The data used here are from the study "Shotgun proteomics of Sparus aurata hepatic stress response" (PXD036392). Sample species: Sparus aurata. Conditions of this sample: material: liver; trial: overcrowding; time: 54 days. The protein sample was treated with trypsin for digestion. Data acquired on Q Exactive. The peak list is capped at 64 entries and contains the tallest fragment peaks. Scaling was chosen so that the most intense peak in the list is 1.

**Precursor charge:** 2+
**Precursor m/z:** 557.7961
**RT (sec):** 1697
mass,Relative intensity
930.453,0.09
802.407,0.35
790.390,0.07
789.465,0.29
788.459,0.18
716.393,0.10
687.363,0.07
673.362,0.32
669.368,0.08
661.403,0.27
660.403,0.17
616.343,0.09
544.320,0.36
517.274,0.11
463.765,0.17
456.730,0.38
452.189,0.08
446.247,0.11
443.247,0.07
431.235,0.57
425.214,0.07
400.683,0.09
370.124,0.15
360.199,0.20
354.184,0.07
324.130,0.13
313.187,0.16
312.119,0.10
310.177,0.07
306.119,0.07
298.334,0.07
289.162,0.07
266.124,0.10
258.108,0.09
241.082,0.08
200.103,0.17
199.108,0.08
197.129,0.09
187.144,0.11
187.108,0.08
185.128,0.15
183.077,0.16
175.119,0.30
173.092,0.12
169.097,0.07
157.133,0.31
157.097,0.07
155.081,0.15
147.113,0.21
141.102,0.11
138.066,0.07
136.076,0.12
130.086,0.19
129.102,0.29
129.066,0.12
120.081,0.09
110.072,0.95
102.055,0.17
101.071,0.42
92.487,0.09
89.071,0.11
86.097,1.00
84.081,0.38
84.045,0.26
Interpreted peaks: {"y1+": 175.119, "y2+": 289.162, "y3+": 360.199, "y4+": 431.235, "y5+": 544.320, "y6+": 673.362, "y7+": 802.407, "b2+": 185.128, "b3+": 313.187, "y8-H2O++": 456.730, "a2+": 157.133, "imm(E-H2O)": 84.045, "imm(L/I)": 86.097, "imm(Q)": 101.071, "imm(E)": 102.055}
Candidate: LAQEELAANR
Match confidence: 0.99
Modified residues: none; Formula: C46H79N15O17; Mass error: -0.2 ppm; Share of listed intensity explained: 42%; Taxon: Sparus aurata; Measured neutral mass: 1113.578 Da
Probably mixed in: DAHQSLLATR (2+, m/z 556.30): b3+ 324.130, b4+ 452.189, y6+ 660.403, y7+ 788.459